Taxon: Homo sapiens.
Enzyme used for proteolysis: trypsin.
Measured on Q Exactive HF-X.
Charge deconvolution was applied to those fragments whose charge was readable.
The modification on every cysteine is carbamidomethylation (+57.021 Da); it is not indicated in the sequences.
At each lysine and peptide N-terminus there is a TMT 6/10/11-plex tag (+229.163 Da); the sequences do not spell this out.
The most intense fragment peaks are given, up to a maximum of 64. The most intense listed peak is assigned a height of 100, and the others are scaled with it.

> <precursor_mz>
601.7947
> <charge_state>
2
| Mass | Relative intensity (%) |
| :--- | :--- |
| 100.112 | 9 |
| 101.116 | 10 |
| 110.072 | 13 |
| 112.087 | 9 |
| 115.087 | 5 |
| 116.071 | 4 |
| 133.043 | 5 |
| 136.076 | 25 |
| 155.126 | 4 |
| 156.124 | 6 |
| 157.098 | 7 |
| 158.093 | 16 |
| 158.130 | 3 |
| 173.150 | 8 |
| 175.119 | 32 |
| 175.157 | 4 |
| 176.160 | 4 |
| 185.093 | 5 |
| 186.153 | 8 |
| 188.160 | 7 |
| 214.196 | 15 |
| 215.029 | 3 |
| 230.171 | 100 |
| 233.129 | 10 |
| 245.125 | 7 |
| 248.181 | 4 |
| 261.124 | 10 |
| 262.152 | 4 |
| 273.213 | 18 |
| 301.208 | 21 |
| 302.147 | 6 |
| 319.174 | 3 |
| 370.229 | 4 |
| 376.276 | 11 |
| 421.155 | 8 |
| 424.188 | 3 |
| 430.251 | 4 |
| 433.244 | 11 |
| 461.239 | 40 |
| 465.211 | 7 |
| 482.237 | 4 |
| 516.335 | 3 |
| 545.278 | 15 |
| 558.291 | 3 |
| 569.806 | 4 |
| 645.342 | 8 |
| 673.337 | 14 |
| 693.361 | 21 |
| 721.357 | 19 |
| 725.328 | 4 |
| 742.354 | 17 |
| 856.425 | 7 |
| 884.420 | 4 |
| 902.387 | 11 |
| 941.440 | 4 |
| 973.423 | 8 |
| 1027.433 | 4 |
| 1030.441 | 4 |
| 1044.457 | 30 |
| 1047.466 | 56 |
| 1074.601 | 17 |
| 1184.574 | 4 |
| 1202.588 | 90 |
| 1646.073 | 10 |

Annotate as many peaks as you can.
[(175.119, "y1"), (262.152, "y2"), (319.174, "y3"), (482.237, "y4"), (742.354, "y6"), (902.387, "y7"), (301.208, "b1"), (461.239, "b2"), (558.291, "b3"), (721.357, "b4"), (884.420, "b5"), (941.440, "b6"), (158.093, "y1-17"), (245.125, "y2-17"), (302.147, "y3-17"), (465.211, "y4-17"), (725.328, "y6-17"), (273.213, "a1"), (433.244, "a2"), (693.361, "a4"), (856.425, "a5"), (1202.588, "precursor"), (421.155, "int CPY"), (424.188, "int PYY"), (112.087, "immonium R-17"), (133.043, "immonium C(cam)"), (136.076, "immonium Y"), (230.171, "tag ion")]

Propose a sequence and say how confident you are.
ACPYYGSR - firm

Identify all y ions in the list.
y1, y2, y3, y4, y6 and y7.